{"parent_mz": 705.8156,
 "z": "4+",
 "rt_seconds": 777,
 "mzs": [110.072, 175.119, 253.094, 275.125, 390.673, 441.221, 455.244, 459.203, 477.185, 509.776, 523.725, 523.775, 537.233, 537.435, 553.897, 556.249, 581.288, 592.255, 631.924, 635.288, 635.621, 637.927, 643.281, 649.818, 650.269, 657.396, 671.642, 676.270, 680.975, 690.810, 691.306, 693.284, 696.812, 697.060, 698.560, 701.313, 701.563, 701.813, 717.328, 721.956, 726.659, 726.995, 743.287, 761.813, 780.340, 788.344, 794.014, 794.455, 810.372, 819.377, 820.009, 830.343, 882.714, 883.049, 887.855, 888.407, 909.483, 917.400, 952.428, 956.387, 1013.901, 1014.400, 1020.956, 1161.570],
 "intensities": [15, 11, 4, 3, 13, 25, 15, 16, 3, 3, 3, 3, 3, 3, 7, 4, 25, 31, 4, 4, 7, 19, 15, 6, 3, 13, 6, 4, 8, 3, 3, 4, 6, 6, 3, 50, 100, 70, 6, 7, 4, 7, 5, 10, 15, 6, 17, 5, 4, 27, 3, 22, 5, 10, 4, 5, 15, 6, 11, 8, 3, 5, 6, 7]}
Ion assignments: 175.119 = y1 +R; 441.221 = y3 +HE; 556.249 = y4 +D; 643.281 = y5 +S; 780.340 = y6 +H; 390.673 = y6 2+; 917.400 = y7 +H; 459.203 = y7 2+; 523.725 = y8 2+ +E; 592.255 = y9 2+ +H; 693.284 = y11 2+ +SD; 761.813 = y12 2+ +H; 830.343 = y13 2+ +H; 553.897 = y13 3+; 887.855 = y14 2+ +D; 956.387 = y15 2+ +H; 637.927 = y15 3+; 1013.901 = y16 2+ +D; 676.270 = y16 3+; 721.956 = y17 3+ +H; 657.396 = b5; 794.455 = b6 +H; 909.483 = b7 +D; 455.244 = b7 2+; 523.775 = b8 2+ +H; 1161.570 = b9 +D; 581.288 = b9 2+; 649.818 = b10 2+ +H; 819.377 = b13 2+ +HSD; 952.428 = b15 2+ +HE; 635.288 = b15 3+; 1020.956 = b16 2+ +H; 680.975 = b16 3+; 726.659 = b17 3+ +H; 794.014 = b19 3+ +SD; 882.714 = b21 3+ +HE; 810.372 = b13-H2O 2+; 701.313 = p-H2O 4+; 701.563 = p-NH3 4+; 253.094 = internal HD; 275.125 = internal HH; 477.185 = internal DHHS; 110.072 = imm. H; 635.621 = b15 3+ isotope; 701.813 = p-NH3 4+ isotope; 726.995 = b17 3+ isotope; 883.049 = b21 3+ isotope; 1014.400 = y16 2+ isotope
ID: RIHIHHDHDHHSDHEHHSDHER 99%
Modified residues: none
Formula: C116H162N48O37
Bonds covered: 15 of 21
Source protein: Zinc transporter ZIP6 (SLC39A6, Q13433)
Neutral mass: 2819.233 Da
Residues whose order the peaks leave open: R1-H5, S12-D13, H20-E21

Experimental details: Organism: Homo sapiens. The sample: strain: U2OS; material: cells; method: Q Exactive HF; fraction: F1. Enzymatic digestion was performed using trypsin. The technique used to fragment the peptides was HCD.